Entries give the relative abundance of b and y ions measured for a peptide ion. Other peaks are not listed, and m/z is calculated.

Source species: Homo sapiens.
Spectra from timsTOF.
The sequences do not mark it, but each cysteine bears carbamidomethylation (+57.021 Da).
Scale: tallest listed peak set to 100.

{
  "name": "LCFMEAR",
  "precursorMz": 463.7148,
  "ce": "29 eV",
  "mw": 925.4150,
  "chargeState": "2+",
  "x": [246.156, 375.199, 506.239, 653.308, 813.338],
  "h": [36, 30, 40, 100, 52],
  "ann": ["y2", "y3", "y4", "y5", "y6"]
}

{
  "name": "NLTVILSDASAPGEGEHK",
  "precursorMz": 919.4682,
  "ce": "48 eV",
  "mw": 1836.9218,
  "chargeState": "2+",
  "x": [228.134, 284.172, 329.182, 428.250, 470.236, 541.334, 599.278, 654.419, 741.451, 753.353, 824.390, 856.477, 911.422, 927.515, 982.459, 1097.486, 1182.636, 1184.518, 1297.602, 1410.686, 1509.754],
  "h": [29, 29, 29, 34, 41, 54, 14, 64, 49, 100, 65, 70, 39, 16, 77, 33, 22, 37, 26, 7, 23],
  "ann": ["b2", "y2", "b3", "b4", "y4", "b5", "y5", "b6", "b7", "y7", "y8", "b8", "y9", "b9", "y10", "y11", "b12", "y12", "y13", "y14", "y15"]
}

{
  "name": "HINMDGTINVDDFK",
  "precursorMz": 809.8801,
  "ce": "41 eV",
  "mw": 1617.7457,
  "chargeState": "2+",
  "x": [251.150, 294.181, 365.193, 409.208, 496.234, 524.235, 611.261, 623.304, 668.282, 737.346, 769.330, 850.430, 882.414, 951.478, 996.457, 1008.500, 1095.525, 1123.527, 1210.552, 1254.567, 1325.579, 1368.610, 1481.694],
  "h": [54, 48, 66, 26, 47, 85, 86, 40, 20, 24, 42, 40, 51, 14, 34, 100, 33, 28, 5, 4, 8, 57, 23],
  "ann": ["b2", "y2", "b3", "y3", "b4", "y4", "b5", "y5", "b6", "y6", "b7", "y7", "b8", "y8", "b9", "y9", "b10", "y10", "b11", "y11", "b12", "y12", "y13"]
}

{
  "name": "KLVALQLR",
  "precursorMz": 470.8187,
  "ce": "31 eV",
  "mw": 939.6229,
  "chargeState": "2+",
  "x": [242.186, 288.203, 341.255, 416.262, 529.346, 600.383, 699.451, 812.535],
  "h": [39, 24, 42, 34, 53, 58, 58, 100],
  "ann": ["b2", "y2", "b3", "y3", "y4", "y5", "y6", "y7"]
}

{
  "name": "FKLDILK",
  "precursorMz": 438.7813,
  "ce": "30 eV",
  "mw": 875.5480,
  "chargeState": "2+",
  "x": [260.197, 276.171, 373.281, 389.255, 488.308, 504.282, 601.392, 617.366, 729.487, 730.450],
  "h": [48, 52, 86, 37, 68, 31, 100, 31, 68, 17],
  "ann": ["y2", "b2", "y3", "b3", "y4", "b4", "y5", "b5", "y6", "b6"]
}

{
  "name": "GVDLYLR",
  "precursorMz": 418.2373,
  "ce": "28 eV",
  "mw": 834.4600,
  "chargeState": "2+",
  "x": [272.124, 288.203, 385.208, 451.266, 564.350, 661.356, 679.377],
  "h": [43, 64, 64, 100, 38, 33, 94],
  "ann": ["b3", "y2", "b4", "y3", "y4", "b6", "y5"]
}

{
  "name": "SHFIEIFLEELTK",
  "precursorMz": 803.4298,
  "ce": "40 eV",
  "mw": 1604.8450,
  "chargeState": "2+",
  "x": [248.160, 361.245, 372.167, 485.251, 490.287, 614.293, 619.330, 727.377, 732.414, 874.446, 879.482, 987.530, 992.566, 1121.609, 1234.693, 1245.615, 1358.699, 1381.761],
  "h": [64, 61, 76, 13, 57, 51, 100, 39, 32, 24, 32, 29, 30, 58, 48, 63, 6, 47],
  "ann": ["y2", "y3", "b3", "b4", "y4", "b5", "y5", "b6", "y6", "b7", "y7", "b8", "y8", "y9", "y10", "b10", "b11", "y11"]
}

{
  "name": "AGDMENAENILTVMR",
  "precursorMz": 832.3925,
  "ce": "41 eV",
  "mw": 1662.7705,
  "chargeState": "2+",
  "x": [244.093, 375.133, 405.228, 504.176, 506.276, 618.219, 619.360, 689.256, 732.444, 818.299, 846.487, 932.341, 975.529, 1045.426, 1046.566, 1158.510, 1160.609, 1289.652],
  "h": [40, 38, 35, 41, 100, 30, 97, 44, 37, 21, 45, 24, 44, 30, 43, 29, 20, 49],
  "ann": ["b3", "b4", "y3", "b5", "y4", "b6", "y5", "b7", "y6", "b8", "y7", "b9", "y8", "b10", "y9", "b11", "y10", "y11"]
}

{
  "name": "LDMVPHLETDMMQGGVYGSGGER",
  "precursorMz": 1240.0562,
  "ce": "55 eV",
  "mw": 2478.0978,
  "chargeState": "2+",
  "x": [360.159, 418.204, 693.339, 725.321, 806.423, 881.411, 935.466, 1066.491],
  "h": [59, 100, 51, 72, 65, 41, 72, 14],
  "ann": ["b3", "y4", "b6", "y7", "b7", "y9", "b8", "y11"]
}

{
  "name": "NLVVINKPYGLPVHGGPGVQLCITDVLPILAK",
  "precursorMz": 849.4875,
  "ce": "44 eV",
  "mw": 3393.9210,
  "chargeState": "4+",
  "x": [327.203, 426.271, 541.371, 753.523, 969.598, 1082.682],
  "h": [79, 32, 100, 84, 47, 76],
  "ann": ["b3", "b4", "y5", "y7", "y9", "y10"]
}

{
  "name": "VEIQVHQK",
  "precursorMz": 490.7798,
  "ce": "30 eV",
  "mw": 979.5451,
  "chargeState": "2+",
  "x": [470.261, 511.299, 569.329, 639.357, 706.388, 752.441, 834.447, 881.484],
  "h": [82, 57, 100, 80, 23, 64, 73, 47],
  "ann": ["b4", "y4", "b5", "y5", "b6", "y6", "b7", "y7"]
}